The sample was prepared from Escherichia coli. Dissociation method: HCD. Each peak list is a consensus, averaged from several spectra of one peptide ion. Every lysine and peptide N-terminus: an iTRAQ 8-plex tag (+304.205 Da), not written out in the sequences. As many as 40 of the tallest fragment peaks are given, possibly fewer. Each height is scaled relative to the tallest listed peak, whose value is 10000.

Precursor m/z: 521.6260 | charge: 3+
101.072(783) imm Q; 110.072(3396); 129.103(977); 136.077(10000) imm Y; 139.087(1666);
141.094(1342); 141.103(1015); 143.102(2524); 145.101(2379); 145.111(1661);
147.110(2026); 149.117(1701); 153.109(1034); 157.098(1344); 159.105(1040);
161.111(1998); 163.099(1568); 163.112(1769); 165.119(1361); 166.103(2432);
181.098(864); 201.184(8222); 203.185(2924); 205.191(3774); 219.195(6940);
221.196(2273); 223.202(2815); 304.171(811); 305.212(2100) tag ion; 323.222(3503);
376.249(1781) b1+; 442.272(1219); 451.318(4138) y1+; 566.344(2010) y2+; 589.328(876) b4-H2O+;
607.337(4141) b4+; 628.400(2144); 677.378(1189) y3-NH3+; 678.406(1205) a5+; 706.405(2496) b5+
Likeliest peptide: ASSGVYQDK
Conf.: high, 99%
Competing matches: none in contention
Molecular formula: C54[13C]14H111N17[15N]2O22
Protein: Molybdopterin adenylyltransferase (mog, P0AF03)
Taxon: Escherichia coli
Residues the ladder does not order: S2-G4, Y6-Q7